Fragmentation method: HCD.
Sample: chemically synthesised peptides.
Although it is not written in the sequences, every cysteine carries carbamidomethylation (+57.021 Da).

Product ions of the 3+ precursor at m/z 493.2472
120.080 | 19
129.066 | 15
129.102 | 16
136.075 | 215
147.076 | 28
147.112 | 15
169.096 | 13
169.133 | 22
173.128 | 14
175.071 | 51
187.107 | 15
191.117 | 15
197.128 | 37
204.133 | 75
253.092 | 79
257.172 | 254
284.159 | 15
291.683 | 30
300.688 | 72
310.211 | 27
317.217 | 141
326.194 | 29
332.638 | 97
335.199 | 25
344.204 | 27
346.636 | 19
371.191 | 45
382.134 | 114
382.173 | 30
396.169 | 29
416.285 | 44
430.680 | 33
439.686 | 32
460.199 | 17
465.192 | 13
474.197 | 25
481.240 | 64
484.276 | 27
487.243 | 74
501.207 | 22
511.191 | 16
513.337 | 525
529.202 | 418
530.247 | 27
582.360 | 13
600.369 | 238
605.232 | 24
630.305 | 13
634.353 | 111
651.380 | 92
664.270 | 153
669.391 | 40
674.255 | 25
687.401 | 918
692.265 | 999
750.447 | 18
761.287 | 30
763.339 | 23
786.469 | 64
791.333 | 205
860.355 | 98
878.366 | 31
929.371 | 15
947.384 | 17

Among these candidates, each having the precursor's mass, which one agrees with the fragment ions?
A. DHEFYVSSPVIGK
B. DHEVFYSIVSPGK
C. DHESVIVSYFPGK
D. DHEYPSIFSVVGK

A: DHEFYVSSPVIGK. Matched b and y ions by option: 20 for A, 12 for B, 4 for C and 4 for D.

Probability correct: 99%
Assignments: 147.112 y1, 204.133 y2, 317.217 y3, 416.285 y4, 513.337 y5, 257.172 y5++, 600.369 y6, 300.688 y6++, 687.401 y7, 344.204 y7++, 786.469 y8, 253.092 b2, 382.134 b3, 529.202 b4, 692.265 b5, 346.636 b5++, 791.333 b6, 396.169 b6++, 878.366 b7, 439.686 b7++, 129.102 y1-H2O, 187.107 y2-NH3, 582.360 y6-H2O, 291.683 y6-H2O++, 669.391 y7-H2O, 335.199 y7-H2O++, 511.191 b4-H2O, 674.255 b5-H2O, 860.355 b7-H2O, 430.680 b7-H2O++, 947.384 b8-H2O, 474.197 b8-H2O++, 501.207 a4, 664.270 a5, 763.339 a6, 487.243 precursor-H2O+++, 147.076 SS-CO internal, 169.133 PV-CO internal, 175.071 SS internal, 197.128 PV internal, 284.159 SPV internal, 310.211 PVI internal, 371.191 VSSP internal, 120.080 imm. F, 136.075 imm. Y